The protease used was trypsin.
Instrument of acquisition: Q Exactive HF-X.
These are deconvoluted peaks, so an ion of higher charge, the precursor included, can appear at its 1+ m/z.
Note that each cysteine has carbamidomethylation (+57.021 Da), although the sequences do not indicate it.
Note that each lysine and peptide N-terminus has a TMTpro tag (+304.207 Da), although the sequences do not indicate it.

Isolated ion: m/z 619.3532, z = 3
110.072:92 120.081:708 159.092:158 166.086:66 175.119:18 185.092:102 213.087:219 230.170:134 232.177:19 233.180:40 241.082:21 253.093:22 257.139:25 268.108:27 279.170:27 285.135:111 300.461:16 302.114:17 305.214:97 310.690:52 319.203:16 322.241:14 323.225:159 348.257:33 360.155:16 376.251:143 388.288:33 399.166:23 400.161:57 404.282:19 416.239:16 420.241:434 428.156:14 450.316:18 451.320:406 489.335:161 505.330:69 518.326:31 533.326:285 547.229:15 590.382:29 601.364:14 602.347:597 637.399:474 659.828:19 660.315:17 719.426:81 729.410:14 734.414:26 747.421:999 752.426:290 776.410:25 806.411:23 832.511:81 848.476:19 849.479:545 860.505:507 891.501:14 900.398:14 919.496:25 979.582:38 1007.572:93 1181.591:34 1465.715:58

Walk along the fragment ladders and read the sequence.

Taking the precursor at m/z 619.3532 with its charge of 3+, we get a neutral mass of 1855.038 Da.

y series from the C-terminal end, starting value H2O + H+ (19.018):
y1 451.320: +432.302 = K(+304.21)
y2 637.399: +186.079 = W
y3 752.426: +115.027 = D
y4 849.479: +97.053 = P
MH+ minus the last y ion: 1006.57 = a gap (residues unknown)

Reading from the N-terminal end, the b series starts at a proton (1.007):
b1 376.251: +375.244 = A with the terminal +304.21
b2 489.335: +113.084 = L/I
b4 747.421: +258.086 = tentatively E + E
b5 860.505: +113.084 = L/I
b6 1007.572: +147.067 = F

Putting the steps together: AL[258.086]LFPDWK. This is not a full sequence. Read L as L or I.

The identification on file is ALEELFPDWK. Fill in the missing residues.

Gap 258.086 -> EE (258.085)
Its calculated mass is 1855.038 Da, and the precursor gives 1855.038.

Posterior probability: 99%
Peak labels:
- 120.081: imm(F)
- 159.092: imm(W)
- 185.092: int(PD-CO)
- 213.087: int(PD)
- 302.114: int(DW)
- 305.214: whole tag
- 310.690: y2-NH3²⁺
- 319.203: y2²⁺
- 348.257: a1
- 360.155: int(FPD)
- 376.251: b1
- 399.166: int(PDW)
- 416.239: y4-H2O²⁺
- 451.320: y1
- 489.335: b2
- 590.382: a3
- 637.399: y2
- 719.426: a4
- 729.410: b4-H2O
- 734.414: y3-H2O
- 747.421: b4
- 752.426: y3
- 832.511: a5
- 849.479: y4
- 860.505: b5
- 979.582: a6
- 1007.572: b6